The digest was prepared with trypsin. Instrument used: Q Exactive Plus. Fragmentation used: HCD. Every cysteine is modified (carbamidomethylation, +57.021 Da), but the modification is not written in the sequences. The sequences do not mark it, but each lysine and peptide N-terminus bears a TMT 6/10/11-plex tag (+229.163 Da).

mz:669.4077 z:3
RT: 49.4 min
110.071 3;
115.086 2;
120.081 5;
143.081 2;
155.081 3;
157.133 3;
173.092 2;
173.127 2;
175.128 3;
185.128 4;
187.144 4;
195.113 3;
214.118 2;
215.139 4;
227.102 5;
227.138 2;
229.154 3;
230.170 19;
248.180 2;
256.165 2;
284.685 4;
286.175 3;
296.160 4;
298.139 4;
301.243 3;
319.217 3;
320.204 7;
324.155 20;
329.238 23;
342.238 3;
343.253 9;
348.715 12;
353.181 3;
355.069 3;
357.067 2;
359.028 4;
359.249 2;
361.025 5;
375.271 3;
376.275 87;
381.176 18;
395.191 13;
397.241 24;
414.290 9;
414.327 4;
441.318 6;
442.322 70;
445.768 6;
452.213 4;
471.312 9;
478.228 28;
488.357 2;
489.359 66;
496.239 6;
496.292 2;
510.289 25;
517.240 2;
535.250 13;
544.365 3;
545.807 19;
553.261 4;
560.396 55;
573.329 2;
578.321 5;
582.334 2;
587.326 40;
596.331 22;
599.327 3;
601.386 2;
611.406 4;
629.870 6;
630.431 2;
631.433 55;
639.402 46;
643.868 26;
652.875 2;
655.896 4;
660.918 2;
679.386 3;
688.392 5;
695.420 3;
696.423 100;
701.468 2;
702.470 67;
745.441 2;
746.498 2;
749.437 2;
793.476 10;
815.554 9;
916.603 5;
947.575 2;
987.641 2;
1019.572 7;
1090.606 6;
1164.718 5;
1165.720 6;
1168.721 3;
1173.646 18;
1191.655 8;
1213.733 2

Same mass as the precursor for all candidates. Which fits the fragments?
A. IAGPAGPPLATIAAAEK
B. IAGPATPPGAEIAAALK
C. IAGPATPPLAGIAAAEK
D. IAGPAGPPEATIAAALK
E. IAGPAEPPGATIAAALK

Choice D (IAGPAGPPEATIAAALK). b and y ion matches: 9 for A, 11 for B, 5 for C, 19 for D and 15 for E.

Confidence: confident
Identified fragments: internal AA-CO 115.086, internal AA 143.081, internal GP 155.081, internal IA-CO 157.133, internal AT 173.092, internal IA 185.128, internal TI-CO 187.144, internal PP 195.113, internal AAA 214.118, internal TI 215.139, internal PE 227.102, whole tag 230.170, internal IAA 256.165, internal ATI 286.175, internal PEA 298.139, internal PPE 324.155, b1 343.253, y1-NH3 359.249, y1 376.275, internal GPPE 381.176, internal PPEA 395.191, b2 414.290, b3 471.312, y2 489.359, internal PPEAT 496.239, y3 560.396, a5 611.406, y4 631.433, b5 639.402, y11^2 655.896, b6 696.423, y5 702.470, b7 793.476, y6 815.554, y7 916.603, y8 987.641, b9 1019.572, b10 1090.606, b11-H2O 1173.646, b11 1191.655, y10 1213.733